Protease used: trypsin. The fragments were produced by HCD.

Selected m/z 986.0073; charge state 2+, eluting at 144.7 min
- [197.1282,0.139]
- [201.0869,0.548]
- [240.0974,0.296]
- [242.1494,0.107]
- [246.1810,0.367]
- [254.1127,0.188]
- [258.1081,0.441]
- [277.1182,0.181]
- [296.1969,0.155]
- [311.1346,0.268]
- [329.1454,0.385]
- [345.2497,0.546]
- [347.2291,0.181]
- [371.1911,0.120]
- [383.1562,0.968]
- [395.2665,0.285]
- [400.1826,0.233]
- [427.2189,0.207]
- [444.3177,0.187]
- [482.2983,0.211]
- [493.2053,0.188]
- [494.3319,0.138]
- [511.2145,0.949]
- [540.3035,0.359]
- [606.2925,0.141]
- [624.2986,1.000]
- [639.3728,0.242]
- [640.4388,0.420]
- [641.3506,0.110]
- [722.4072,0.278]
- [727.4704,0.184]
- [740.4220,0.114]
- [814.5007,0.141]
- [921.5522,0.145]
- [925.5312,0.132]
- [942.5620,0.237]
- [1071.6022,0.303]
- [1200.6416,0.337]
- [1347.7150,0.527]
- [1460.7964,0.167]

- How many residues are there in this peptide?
  Length: 18 residues.

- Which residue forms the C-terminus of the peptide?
  K = lysine.

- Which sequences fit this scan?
  #1 (pyro)-QAAEQLFEEQSSPVVVVK (99%)

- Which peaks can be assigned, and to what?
  - 246.18: y2 +VK
- 345.25: y3 +V
- 444.32: y4 +V
- 640.44: y6 +PV
- 727.47: y7 +S
- 814.50: y8 +S
- 942.56: y9 +Q
- 1071.60: y10 +E
- 1200.64: y11 +E
- 1347.72: y12 +F
- 1460.80: y13 +L
- 254.11: b3 +(pyro)-QAA
- 383.16: b4 +E
- 511.21: b5 +Q
- 624.30: b6 +L
- 925.53: y9-NH3
- 493.21: b5-H2O
- 606.29: b6-H2O
- 197.13: internal-PV
- 201.09: internal-AE
- 240.10: internal-EQ-H2O
- 242.15: internal-QL
- 258.11: internal-EQ
- 277.12: internal-FE
- 296.20: internal-PVV
- 311.13: internal-AEQ-H2O
- 329.15: internal-AEQ
- 371.19: internal-EQL
- 395.27: internal-PVVV
- 400.18: internal-AAEQ
- 494.33: internal-PVVVV

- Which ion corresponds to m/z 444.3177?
  Ion y4 is the peak at m/z 444.3177: the last 4 residues (VVVK), charge 1+.

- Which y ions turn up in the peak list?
  y2, y3, y4, y6, y7, y8, y9, y10, y11, y12 and y13.